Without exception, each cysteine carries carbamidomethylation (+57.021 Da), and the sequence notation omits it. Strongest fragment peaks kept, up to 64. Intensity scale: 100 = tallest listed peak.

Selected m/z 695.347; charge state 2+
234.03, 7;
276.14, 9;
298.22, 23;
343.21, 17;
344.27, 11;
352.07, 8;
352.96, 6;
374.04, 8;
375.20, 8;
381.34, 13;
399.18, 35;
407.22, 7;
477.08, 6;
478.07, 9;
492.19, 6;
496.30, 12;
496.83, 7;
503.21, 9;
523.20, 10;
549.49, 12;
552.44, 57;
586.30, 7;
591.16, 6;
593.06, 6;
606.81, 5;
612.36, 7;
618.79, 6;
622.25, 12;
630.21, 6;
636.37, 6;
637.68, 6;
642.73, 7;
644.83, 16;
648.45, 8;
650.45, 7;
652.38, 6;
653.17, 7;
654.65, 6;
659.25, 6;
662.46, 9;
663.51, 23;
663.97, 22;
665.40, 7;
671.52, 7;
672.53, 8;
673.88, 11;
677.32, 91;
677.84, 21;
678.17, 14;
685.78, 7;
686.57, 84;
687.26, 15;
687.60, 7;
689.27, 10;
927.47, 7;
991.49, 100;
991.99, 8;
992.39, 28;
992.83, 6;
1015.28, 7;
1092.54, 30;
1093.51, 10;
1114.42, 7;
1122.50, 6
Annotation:
276.14	y2 +EK
375.20	y3 +V
991.49	y9
1092.54	y10 +T
644.83	y12++ +PV
298.22	b3 +TPV
399.18	b4 +T
496.30	b5 +P
1114.42	b11
381.34	b4-H2O
686.57	prec-H2O++
1093.51	y10 isotope
First choice: TPVTPEM(+15.99)TAAVEK - 99%
Mods: oxidation on M7
Elemental formula: C59H100N14O22S
Calculated monoisotopic mass: 1388.6857 Da
Intensity explained: 37%
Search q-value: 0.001
From protein: Probable threonine--tRNA ligase, cytoplasmic (AB1Y20_004623, A0AB34IZL9)
Position in protein: 229-241
Species: Prymnesium parvum
Measured neutral mass: 1388.679 Da

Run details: Species of origin: Prymnesium parvum. The digest was prepared with trypsin. The fragmentation method was CID, and the measurements were made on Orbitrap Fusion. MS2 resolution: low (0.5 m/z tolerance).